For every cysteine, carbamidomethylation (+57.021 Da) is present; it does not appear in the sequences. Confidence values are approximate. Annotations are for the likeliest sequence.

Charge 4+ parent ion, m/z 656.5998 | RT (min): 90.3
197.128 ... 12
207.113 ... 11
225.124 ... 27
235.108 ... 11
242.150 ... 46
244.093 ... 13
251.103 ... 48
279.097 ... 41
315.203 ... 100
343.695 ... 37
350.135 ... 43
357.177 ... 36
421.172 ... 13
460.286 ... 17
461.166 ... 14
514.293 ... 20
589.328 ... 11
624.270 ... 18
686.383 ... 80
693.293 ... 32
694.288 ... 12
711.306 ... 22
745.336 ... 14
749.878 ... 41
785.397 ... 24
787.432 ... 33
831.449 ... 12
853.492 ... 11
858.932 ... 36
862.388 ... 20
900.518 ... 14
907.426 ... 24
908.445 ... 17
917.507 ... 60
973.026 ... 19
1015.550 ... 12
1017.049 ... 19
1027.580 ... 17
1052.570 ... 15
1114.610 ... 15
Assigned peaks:
ion	m/z
y3	315.20
y7	686.38
y18^2+	917.51
int DY-CO	251.10
b2	242.15
int DYA	350.14
int DY	279.10
y7^2+	343.70
b3	357.18
y8	787.43
b2-NH3	225.12
y20^2+	1017.05
y19-NH3^2+	973.03
y21^2+	1052.57
y11	1114.61
y9	900.52
int QD	244.09
int DYAA	421.17
y10	1015.55
int YA-CO	207.11
int YA	235.11
First choice: LQDYAAQGAEVLHLVDLTGAKDPAK
Match probability: 99%
Elemental formula: C116H187N31O38 | Theoretical neutral mass: 2622.3653 Da | Mass error: +1.8 ppm | Explained intensity: 65% | Backbone bonds with an ion: 11 of 24 | Protein: 1-(5-phosphoribosyl)-5-[(5-phosphoribosylamino)methylideneamino] imidazole-4-carboxamide isomerase (hisA, Q9S5G4) | Protein positions: 35-59 | Taxon: Escherichia coli | Order taken from the database: L1-Q2, A6-Q7, G8-L14, G19-D22, P23-K25

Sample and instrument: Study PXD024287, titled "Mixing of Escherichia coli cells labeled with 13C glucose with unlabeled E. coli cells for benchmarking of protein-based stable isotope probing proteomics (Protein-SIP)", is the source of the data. The sample was obtained from Escherichia coli. Benchmark for protein-based stable isotope probing (Protein-SIP) algorithms. Escherichia coli was grown to near-complete labeling on M9 glucose in which 1% or 10% of the glucose was single-carbon (13C2) or fully labeled (13C1-6) 13C glucose, in triplicate cultures. Labeled cells were then mixed with unlabeled cells at fixed ratios (50% to 99% unlabeled) to test quantification of partial labeling. The sample: strain: K-12; material: cell pellet; medium: M9 minimal medium with glucose. Enzymatic digestion was performed using trypsin. The spectra come from Q Exactive Plus, and fragmentation was by HCD.